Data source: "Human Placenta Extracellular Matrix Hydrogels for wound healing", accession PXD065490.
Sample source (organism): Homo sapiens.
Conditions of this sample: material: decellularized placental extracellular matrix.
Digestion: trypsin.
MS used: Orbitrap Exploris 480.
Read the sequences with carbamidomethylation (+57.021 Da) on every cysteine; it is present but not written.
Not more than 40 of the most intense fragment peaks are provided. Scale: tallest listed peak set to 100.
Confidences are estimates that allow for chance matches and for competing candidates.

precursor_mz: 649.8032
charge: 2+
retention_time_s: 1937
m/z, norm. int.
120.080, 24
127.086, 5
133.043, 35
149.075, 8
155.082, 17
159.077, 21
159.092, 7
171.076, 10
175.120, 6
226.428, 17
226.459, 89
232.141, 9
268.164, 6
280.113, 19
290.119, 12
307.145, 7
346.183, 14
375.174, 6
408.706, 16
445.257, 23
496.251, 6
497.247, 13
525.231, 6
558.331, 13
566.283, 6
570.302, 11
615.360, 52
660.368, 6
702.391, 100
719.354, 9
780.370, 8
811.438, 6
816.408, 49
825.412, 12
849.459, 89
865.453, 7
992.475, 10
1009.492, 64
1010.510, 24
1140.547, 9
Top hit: TGMCFSGLVNGR
Estimated confidence: 99%
PTMs: only the fixed ones | Precursor mass error: +0.9 ppm | Bond coverage: 10 of 11 | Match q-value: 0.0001 | From protein: Fibrillin-2 (FBN2, P35556) | Organism: Homo sapiens | Order not shown by the fragments: T1-G2
Peak identities: 702.39 [y7] | 849.46 [y8] | 1009.49 [y9] | 615.36 [y6] | 133.04 [imm(C(cam))] | 120.08 [imm(F)] | 445.26 [y4] | 159.08 [b2] | 346.18 [y3] | 558.33 [y5] | 290.12 [b3] | 992.48 [y9-NH3] | 232.14 [y2] | 1140.55 [y10] | 496.25 [y9-H2O^2] | 175.12 [y1]